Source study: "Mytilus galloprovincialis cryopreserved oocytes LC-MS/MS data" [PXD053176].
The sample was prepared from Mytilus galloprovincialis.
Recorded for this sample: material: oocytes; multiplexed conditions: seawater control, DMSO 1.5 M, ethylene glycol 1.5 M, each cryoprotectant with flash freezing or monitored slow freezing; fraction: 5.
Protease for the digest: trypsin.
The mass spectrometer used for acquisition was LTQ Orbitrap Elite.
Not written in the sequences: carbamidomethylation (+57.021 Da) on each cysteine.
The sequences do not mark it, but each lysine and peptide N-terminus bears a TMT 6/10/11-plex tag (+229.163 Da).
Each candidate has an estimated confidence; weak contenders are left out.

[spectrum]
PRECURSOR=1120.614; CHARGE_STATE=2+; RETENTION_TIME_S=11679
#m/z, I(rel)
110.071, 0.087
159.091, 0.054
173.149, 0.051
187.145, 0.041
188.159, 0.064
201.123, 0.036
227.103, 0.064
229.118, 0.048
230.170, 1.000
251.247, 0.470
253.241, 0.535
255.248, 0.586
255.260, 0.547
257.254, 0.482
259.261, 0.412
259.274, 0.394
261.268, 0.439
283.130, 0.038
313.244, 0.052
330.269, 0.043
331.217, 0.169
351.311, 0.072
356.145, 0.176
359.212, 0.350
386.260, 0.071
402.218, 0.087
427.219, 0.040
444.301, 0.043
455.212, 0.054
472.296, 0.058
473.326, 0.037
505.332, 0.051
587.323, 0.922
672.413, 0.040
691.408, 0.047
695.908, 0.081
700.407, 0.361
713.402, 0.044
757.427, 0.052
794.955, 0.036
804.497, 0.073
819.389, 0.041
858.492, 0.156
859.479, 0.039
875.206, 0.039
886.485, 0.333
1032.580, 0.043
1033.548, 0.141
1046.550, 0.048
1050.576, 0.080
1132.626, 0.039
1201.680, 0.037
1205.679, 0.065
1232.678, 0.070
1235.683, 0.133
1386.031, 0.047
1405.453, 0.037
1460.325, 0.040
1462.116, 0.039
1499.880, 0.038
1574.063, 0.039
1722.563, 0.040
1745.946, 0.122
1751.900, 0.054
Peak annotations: 230.170 [intact tag]; 587.323 [b3]; 700.407 [b4]; 359.212 [b1]; 886.485 [b5]; 356.145 [PEE internal]; 331.217 [a1]; 858.492 [a5]; 1033.548 [b6]; 1745.946 [b10]; 695.908 [b7²⁺]; 804.497 [LWFK internal]; 472.296 [b2]; 455.212 [PEEV internal]; 1751.900 [y12-NH3]; 159.091 [W immonium]; 691.408 [WFK internal]; 713.402 [KPEE internal]; 444.301 [a2]; 672.413 [a4]; 283.130 [y2]
Match: EIDLWFKPEEVITY, probability 99%
PTMs: only the fixed ones | Elemental formula: C102[13C]8H164N18[15N]2O29 | Monoisotopic mass: 2239.2182 Da | Cleavages seen: 9 of 13 | Protein: Nucleoside diphosphate kinase (MGAL_10B040864, A0A8B6EKU7) | Position in protein: 143-156 | Protein's organism: Mytilus galloprovincialis | Cleavage: one end was not made by the enzyme